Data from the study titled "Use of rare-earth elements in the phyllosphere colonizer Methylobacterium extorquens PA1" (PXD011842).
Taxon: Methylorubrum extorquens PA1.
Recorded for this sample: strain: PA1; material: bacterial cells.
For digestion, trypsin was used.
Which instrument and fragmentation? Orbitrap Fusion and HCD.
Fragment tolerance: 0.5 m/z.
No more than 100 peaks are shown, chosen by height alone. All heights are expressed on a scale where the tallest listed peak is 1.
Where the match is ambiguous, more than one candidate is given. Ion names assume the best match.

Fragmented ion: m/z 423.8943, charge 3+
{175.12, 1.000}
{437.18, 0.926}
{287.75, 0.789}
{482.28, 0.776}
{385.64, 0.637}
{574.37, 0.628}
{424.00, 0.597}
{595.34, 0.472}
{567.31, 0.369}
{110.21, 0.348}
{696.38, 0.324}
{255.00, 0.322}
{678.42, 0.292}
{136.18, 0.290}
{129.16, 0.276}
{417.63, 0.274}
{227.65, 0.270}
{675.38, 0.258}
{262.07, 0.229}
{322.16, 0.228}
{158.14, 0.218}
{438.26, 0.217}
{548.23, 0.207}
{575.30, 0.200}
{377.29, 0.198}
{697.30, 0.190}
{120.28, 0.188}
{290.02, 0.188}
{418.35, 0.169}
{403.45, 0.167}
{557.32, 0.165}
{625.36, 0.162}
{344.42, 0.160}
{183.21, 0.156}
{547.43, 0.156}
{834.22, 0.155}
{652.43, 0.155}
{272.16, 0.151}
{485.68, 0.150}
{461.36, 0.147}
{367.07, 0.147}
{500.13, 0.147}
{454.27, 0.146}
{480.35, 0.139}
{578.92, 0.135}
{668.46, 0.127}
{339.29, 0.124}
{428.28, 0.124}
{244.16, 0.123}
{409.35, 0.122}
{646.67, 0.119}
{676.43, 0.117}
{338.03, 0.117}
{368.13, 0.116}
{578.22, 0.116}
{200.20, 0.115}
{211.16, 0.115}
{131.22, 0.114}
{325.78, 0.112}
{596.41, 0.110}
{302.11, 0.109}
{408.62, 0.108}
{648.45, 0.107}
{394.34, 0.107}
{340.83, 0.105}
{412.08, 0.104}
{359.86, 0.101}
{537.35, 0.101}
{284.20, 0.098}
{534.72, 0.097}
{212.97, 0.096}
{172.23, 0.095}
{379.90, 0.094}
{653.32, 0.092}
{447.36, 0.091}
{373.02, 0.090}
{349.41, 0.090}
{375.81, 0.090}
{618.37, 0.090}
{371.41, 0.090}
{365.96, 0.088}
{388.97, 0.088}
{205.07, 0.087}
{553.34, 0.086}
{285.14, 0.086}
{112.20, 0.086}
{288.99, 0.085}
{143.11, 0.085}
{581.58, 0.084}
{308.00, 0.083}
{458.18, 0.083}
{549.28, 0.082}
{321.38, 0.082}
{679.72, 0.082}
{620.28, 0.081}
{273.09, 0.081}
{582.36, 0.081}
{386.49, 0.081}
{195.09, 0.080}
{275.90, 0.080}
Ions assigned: imm. H at 110.21, y(1)-17 at 158.14, y(1) at 175.12, a(2) at 244.16, b(2) at 272.16, y(4)^2+ at 287.75, y(3) at 437.18, y(3) iso1 at 438.26, b(4) at 482.28, y(4) at 574.37, y(4) iso1 at 575.30, b(5) at 595.34, b(5) iso1 at 596.41, y(5) at 675.38, y(5) iso1 at 676.43, b(6) at 696.38, b(6) iso1 at 697.30
Peptide candidates:
#1 DRPLLTHFDR | 0.99
Modified residues: none | Chemical formula: C56H88N18O16 | Intensity explained: 36% | Bond coverage: 6 of 9 | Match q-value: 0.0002 | Precursor neutral mass: 1268.661 Da | Order taken from the database: D1-R2, P3-L4, F8-D9